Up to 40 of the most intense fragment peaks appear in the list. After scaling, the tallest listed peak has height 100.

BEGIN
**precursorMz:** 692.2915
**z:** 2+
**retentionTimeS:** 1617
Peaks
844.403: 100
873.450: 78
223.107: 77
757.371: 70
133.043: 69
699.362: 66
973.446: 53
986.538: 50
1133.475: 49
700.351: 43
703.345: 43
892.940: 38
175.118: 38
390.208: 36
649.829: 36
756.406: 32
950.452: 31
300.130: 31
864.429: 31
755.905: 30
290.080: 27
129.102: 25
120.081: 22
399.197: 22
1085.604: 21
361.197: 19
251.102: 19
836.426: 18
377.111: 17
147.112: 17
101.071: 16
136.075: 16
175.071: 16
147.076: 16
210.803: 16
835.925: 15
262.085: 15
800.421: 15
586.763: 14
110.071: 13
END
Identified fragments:
| m/z | ion |
|---|---|
| 175.12 | y1 +R |
| 361.20 | y2 +W |
| 700.35 | y5 +PNQ |
| 757.37 | y6 +G |
| 844.40 | y7 +S |
| 973.45 | y8 +E |
| 1133.48 | y9 +C[+57.0215] |
| 251.10 | b2 +SY |
| 223.11 | a2 |
| 377.11 | internal C[+57.0215]ES |
| 101.07 | Q immonium |
| 133.04 | C(cam) immonium |
| 136.08 | Y immonium |
Rank 1: SYC[+57.0215]ESGPNQWR
Reliability: 99%
Also possible: n/a
Elemental formula: C58H82N18O20S | Intensity explained: 43% | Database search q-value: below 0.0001 | From protein: Myoferlin-like isoform X1 (LOC116291256, A0A6P8HCV5) | Residues whose order the peaks leave open: S1-Y2, P7-Q9

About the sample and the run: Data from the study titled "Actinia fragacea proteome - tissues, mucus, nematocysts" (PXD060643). Sample: Actinia fragacea. Recorded for this sample: material: nematocysts; extract: SDT buffer protein extract, trypsin digest. The sample was digested using trypsin. The instrument in this experiment was Q Exactive HF.